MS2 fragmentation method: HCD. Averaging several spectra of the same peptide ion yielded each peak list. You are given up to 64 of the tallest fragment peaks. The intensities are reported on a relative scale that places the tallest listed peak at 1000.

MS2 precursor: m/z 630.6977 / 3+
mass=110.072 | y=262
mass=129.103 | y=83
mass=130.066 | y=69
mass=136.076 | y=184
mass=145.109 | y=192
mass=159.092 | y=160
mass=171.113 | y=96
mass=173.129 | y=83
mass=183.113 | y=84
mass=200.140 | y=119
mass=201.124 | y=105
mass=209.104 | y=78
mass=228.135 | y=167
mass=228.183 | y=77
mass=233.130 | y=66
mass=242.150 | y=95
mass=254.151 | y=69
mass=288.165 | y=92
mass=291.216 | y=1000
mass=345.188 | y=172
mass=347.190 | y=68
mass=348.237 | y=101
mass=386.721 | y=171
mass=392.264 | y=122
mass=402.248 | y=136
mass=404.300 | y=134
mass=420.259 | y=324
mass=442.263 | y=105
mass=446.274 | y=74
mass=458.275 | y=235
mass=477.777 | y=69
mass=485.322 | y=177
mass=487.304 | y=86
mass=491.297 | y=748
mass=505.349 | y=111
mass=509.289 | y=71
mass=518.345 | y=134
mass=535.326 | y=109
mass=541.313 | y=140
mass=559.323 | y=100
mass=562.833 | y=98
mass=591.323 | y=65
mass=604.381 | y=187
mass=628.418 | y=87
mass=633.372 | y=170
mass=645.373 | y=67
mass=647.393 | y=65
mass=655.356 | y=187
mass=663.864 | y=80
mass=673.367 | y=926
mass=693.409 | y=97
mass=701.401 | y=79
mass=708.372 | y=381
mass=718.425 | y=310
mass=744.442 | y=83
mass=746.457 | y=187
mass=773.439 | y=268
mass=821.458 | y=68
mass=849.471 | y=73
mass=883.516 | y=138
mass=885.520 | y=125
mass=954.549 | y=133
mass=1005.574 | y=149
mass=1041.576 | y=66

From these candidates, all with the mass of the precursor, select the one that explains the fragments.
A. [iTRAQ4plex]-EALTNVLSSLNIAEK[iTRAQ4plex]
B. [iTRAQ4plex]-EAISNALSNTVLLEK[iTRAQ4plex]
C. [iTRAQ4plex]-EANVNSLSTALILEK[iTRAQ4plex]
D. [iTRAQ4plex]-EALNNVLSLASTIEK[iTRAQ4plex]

A fits best. In terms of matched b and y ions, the counts are 11 for A, 5 for B, 4 for C and 5 for D.

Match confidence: very high
Interpreted peaks: 291.216 = y1, 420.259 = y2, 491.297 = y3, 604.381 = y4, 718.425 = y5, 1005.574 = y8, 345.188 = b2, 458.275 = b3, 559.323 = b4, 673.367 = b5, 885.520 = b7, 402.248 = y2-H2O, 701.401 = y5-NH3, 541.313 = b4-H2O, 655.356 = b5-H2O, 954.549 = b8-H2O, 1041.576 = b9-H2O, 645.373 = a5, 173.129 = int(LS-CO), 183.113 = int(LS-H2O), 200.140 = int(LN-CO), 201.124 = int(LS), 228.135 = int(LN), 145.109 = intact tag